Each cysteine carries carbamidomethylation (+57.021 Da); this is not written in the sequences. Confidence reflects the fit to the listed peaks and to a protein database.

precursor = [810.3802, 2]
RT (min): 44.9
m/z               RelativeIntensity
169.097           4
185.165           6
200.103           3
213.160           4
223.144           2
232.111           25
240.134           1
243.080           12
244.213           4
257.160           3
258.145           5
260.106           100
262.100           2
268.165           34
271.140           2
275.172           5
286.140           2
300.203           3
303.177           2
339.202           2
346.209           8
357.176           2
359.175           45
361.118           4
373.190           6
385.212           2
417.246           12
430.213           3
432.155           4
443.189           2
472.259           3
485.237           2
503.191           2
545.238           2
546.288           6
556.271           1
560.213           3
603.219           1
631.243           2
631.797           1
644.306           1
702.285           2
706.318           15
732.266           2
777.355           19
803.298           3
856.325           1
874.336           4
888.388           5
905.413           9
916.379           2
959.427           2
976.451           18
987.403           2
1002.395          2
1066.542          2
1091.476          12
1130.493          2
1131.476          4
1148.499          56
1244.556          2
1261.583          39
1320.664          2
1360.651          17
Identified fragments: 275.172 (y(2) +QK); 346.209 (y(3) +A); 417.246 (y(4) +A); 546.288 (y(5) +E); 706.318 (y(6) +C); 777.355 (y(7) +A); 905.413 (y(8) +Q); 976.451 (y(9) +A); 1091.476 (y(10) +D); 1148.499 (y(11) +G); 1261.583 (y(12) +L); 1360.651 (y(13) +V); 260.106 (b(2) +VC); 359.175 (b(3) +V); 472.259 (b(4) +L); 644.306 (b(6) +GD); 257.160 (y(2)-H2O); 258.145 (y(2)-NH3); 888.388 (y(8)-NH3); 959.427 (y(9)-NH3); 1130.493 (y(11)-H2O); 1131.476 (y(11)-NH3); 1244.556 (y(12)-NH3); 232.111 (a(2)); 185.165 (int(VL-CO)); 200.103 (int(AQ)); 213.160 (int(VL)); 271.140 (int(AQA)); 286.140 (int(LGD)); 357.176 (int(LGDA)); 361.118 (int(ACE)); 373.190 (int(CVL)); 430.213 (int(CVLG)); 432.155 (int(ACEA))
First choice: VCVLGDAQACEAAQK [99%]
Molecular formula: C65H110N20O24S2 | Calculated mass: 1618.7443 Da | Mass error: +0.9 ppm | Intensity explained: 80% | Bond coverage: 12 of 14 | Protein match: Large ribosomal subunit protein uL1 (RPL10A, O15613) | Protein positions: 62-76 | Organism: Entamoeba histolytica | Measured neutral mass: 1618.746 Da

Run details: Species sampled: Entamoeba histolytica HM-1:IMSS. Cleavage enzyme: trypsin. Which instrument? Orbitrap Fusion Lumos.